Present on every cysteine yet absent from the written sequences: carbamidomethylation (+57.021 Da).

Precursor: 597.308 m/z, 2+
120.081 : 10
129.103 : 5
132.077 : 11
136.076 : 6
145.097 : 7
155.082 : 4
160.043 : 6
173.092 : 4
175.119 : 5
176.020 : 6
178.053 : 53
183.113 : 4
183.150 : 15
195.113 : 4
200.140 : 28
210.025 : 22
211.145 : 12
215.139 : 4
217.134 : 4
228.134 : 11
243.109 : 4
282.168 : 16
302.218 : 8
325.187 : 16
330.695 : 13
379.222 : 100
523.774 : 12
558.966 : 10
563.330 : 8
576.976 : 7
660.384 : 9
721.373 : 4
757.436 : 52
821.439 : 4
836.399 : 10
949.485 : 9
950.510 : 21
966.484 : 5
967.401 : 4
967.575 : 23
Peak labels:
  721.373 y7
  836.399 y8 +D
  949.485 y9 +L
  523.774 y10++ +P
  129.103 y1-H2O
  217.134 a2
  120.081 Imm-F
Match: FPLDSTGSELK (probable, 85%)
Mods: none
Chemical formula: C53H84N12O19
Calculated mass: 1192.5976 Da
Matched intensity: 10%
Backbone bonds with an ion: 4 of 10
Protein: Ubiquitin domain-containing protein UBFD1 (UBFD1, O14562)
Position in protein: 101-111
Organism: Homo sapiens
Measured neutral mass: 1192.601 Da
Probable co-eluting peptide: NLPLPPPPPPR, 2+, precursor 597.85. Ions: y1 175.119, b2 228.134, b3 325.187, y5 563.330, y6 660.384, y7 757.436, y9 967.575

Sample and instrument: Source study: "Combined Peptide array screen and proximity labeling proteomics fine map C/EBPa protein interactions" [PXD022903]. Taxon: Homo sapiens. The protein sample was treated with trypsin for digestion. For these spectra the fragmentation method was HCD.